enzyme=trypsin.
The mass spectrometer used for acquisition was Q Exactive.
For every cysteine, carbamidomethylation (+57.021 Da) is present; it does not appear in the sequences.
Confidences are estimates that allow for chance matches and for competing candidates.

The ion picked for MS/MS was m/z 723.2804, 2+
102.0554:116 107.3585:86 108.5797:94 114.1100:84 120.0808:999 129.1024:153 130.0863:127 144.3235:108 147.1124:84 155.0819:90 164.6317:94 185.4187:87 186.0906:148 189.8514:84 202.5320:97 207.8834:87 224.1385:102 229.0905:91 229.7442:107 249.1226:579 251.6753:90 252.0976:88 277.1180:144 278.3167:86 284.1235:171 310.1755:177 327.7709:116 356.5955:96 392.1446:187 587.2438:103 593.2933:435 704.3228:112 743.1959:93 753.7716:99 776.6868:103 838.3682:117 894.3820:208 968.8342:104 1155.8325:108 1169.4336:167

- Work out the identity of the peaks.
  147.1124: y1 +K, 310.1755: y2 +Y, 593.2933: y5 +PGE, 894.3820: y8 +GDE, 1169.4336: y10 +DC, 277.1180: b2 +FE, 392.1446: b3 +D, 129.1024: y1-H2O, 130.0863: y1-NH3, 704.3228: y6-H2O, 249.1226: a2, 155.0819: int(PG), 284.1235: int(EPG), 102.0554: immonium E, 120.0808: immonium F

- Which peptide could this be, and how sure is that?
  FEDCGDEPGEYK (confidence 0.99)

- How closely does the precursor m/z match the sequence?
  We calculate m/z 723.2799, so the error is +0.7 ppm.